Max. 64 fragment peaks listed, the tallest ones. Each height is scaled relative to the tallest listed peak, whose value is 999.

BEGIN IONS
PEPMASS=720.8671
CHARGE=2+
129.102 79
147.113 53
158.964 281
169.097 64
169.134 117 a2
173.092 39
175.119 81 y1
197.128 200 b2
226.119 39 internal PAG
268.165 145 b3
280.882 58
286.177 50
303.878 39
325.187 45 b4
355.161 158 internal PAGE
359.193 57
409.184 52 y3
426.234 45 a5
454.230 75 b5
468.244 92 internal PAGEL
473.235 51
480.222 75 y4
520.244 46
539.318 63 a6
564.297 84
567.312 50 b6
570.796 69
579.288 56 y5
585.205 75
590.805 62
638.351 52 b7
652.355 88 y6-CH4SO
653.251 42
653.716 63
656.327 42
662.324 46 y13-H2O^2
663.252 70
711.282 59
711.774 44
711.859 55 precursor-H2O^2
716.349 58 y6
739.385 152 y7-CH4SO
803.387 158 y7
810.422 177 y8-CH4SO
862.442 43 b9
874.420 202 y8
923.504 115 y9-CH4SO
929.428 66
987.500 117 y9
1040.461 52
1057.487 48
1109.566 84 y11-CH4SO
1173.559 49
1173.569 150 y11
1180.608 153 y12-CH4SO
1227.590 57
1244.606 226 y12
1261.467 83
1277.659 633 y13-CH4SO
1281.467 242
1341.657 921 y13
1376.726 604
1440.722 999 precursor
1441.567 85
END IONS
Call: VPAGELASHVASM[+15.9949]R
P(correct): 0.99
Chemical formula: C60H101N19O20S
Precursor error: +0.4 ppm
Bond coverage: 12 of 13
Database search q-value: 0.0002
Order not fixed by the main ion series: S12-M13

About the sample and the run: The sample was sourced from Nitrososphaera viennensis EN76. Digested with trypsin. The instrument used was Q Exactive HF. Fragments with a clear isotope pattern were recalculated as singly charged ions.